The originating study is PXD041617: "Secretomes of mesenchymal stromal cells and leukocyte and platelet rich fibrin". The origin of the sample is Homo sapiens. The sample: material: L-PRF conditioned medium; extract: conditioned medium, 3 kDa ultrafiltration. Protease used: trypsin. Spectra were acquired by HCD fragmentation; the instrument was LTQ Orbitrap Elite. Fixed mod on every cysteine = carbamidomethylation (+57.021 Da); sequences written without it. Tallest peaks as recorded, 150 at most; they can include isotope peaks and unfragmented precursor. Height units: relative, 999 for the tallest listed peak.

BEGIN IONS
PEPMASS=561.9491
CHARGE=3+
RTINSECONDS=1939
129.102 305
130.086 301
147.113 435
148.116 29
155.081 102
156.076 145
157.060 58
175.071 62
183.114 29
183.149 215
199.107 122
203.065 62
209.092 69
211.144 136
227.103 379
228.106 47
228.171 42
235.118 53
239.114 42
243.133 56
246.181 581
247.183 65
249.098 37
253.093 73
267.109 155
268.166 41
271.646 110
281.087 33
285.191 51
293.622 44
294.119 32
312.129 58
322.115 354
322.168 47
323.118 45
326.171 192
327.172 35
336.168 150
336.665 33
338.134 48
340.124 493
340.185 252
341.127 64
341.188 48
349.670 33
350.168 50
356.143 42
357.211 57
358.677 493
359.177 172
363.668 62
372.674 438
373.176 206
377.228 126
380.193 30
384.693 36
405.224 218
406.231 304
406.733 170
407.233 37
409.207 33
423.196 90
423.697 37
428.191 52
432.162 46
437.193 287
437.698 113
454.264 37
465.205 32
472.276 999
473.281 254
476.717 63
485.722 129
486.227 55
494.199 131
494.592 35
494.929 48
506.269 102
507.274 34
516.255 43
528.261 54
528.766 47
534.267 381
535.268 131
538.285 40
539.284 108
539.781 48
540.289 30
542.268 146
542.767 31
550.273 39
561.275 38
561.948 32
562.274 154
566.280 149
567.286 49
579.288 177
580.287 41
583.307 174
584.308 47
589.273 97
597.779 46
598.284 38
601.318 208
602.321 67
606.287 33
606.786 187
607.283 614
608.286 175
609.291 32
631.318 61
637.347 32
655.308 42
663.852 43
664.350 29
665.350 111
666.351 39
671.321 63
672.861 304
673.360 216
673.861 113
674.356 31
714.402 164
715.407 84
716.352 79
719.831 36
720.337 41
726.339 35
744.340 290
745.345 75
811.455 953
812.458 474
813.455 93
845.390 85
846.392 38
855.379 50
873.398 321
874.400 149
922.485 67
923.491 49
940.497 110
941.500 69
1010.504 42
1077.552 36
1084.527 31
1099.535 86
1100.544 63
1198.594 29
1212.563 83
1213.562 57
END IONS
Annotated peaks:
147.113 y1
246.181 y2
472.276 y4
601.318 y5
714.402 y6
811.455 y7
406.231 y7(2+)
940.497 y8
1077.552 y9
539.284 y9(2+)
672.861 y12(2+)
494.592 y13(3+)
203.065 b2
340.124 b3
494.199 b5
607.283 b6
744.340 b7
372.674 b7(2+)
437.193 b8(2+)
485.722 b9(2+)
542.268 b10(2+)
1212.563 b11
606.786 b11(2+)
655.308 b12(2+)
719.831 b13(2+)
129.102 y1-H2O
130.086 y1-NH3
228.171 y2-H2O
357.211 y3-H2O
454.264 y4-H2O
583.307 y5-H2O
922.485 y8-H2O
663.852 y12-H2O(2+)
322.115 b3-H2O
589.273 b6-H2O
363.668 b7-H2O(2+)
855.379 b8-H2O
428.191 b8-H2O(2+)
476.717 b9-H2O(2+)
597.779 b11-H2O(2+)
175.071 a2
312.129 a3
579.288 a6
561.948 p(3+)
155.081 internal-PG
183.149 internal-PL-CO
199.107 internal-EP-CO
209.092 internal-EP-H2O
211.144 internal-PL
227.103 internal-EP
235.118 internal-HP
239.114 internal-HE-CO
243.133 internal-LE
249.098 internal-HE-H2O
253.093 internal-DH
267.109 internal-HE
268.166 internal-PGI
326.171 internal-PEV
338.134 internal-EPE-H2O
340.185 internal-EPL
356.143 internal-EPE
380.193 internal-IHE
405.224 internal-HPGI
534.267 internal-PGIHE
566.280 internal-PLEPE
631.318 internal-PGIHEP
665.350 internal-PLEPEV
148.116 y1 iso1
228.106 internal-EP iso1
247.183 y2 iso1
323.118 b3-H2O iso1
327.172 internal-PEV iso1
341.127 b3 iso1
341.188 internal-EPL iso1
373.176 b7(2+) iso1
406.733 y7(2+) iso1
407.233 y7(2+) iso2
437.698 b8(2+) iso1
473.281 y4 iso1
486.227 b9(2+) iso1
494.929 y13(3+) iso1
535.268 internal-PGIHE iso1
539.781 y9(2+) iso1
542.767 b10(2+) iso1
567.286 internal-PLEPE iso1
580.287 a6 iso1
584.308 y5-H2O iso1
598.284 b11-H2O(2+) iso1
602.321 y5 iso1
608.286 b6 iso1
609.291 b6 iso2
664.350 y12-H2O(2+) iso1
666.351 internal-PLEPEV iso1
673.360 y12(2+) iso1
673.861 y12(2+) iso2
715.407 y6 iso1
720.337 b13(2+) iso1
745.345 b7 iso1
812.458 y7 iso1
813.455 y7 iso2
923.491 y8-H2O iso1
941.500 y8 iso1
1213.562 b11 iso1
Proposed sequence: SDHPGIHEPLEPEVK (secure, 99%)
Formula: C74H114N20O25; Bond coverage: 12 of 14; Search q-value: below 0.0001; Observed mass: 1682.825 Da; Order not shown by the fragments: S1-D2, P4-G5